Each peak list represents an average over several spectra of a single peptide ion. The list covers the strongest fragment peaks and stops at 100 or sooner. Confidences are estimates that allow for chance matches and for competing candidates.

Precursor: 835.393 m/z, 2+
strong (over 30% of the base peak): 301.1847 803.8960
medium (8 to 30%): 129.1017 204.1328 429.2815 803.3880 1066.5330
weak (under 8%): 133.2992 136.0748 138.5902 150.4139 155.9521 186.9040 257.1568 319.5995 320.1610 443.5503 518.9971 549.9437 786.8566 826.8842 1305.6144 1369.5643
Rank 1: VGYM(ox)HW(ox)YQQK(ox)PGK
Estimated confidence: low, 60%
Lower-ranked matches: VGYMH(ox)W(ox)YQQK(ox)PGK (very low, 25%); something else (very low, 15%)
Localization is not certain.
Labelled peaks, assuming the first:
| m/z | ion |
|---|---|
| 204.1328 | y2 |
| 301.1847 | y3 |
| 1066.5330 | y8 |
| 320.1610 | b3 |
| 1369.5643 | b10 |
| 129.1017 | a2 |
| 803.3880 | precursor-CH4SO++ |
| 826.8842 | precursor-NH3++ |
| 136.0748 | Y immonium |
| 803.8960 | precursor-CH4SO++ iso1 |

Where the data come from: Fragmentation by HCD.